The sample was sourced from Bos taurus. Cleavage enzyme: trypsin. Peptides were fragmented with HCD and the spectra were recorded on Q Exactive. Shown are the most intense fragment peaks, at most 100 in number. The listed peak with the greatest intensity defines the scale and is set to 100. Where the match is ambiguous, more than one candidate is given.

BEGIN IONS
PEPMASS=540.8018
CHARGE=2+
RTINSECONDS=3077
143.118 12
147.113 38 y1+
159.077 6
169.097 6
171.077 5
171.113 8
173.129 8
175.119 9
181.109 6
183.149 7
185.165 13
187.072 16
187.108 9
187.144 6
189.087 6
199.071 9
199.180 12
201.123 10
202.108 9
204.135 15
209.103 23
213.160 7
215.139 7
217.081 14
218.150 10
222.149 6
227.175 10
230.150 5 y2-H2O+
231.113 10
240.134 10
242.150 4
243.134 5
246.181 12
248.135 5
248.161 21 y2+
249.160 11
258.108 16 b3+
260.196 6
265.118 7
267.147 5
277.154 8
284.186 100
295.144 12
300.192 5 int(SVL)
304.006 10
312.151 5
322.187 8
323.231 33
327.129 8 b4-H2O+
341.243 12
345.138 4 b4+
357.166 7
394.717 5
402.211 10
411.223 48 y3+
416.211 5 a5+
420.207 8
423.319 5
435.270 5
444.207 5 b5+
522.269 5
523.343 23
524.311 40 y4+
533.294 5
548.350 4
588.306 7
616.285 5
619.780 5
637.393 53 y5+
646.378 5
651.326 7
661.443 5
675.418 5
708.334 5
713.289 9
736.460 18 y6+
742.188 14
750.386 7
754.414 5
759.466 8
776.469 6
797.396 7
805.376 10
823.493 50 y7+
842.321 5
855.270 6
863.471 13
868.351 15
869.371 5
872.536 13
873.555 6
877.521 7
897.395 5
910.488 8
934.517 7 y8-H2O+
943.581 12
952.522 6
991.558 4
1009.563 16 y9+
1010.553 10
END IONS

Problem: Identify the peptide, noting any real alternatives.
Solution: AGESVLLYTK - firm, 99%

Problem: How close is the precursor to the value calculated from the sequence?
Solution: A theoretical m/z of 540.8004 puts the error at +2.6 ppm.

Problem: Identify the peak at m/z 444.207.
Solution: The peak at m/z 444.207 is the ion b5+, which here means the first 5 residues (AGESV), charge 1+.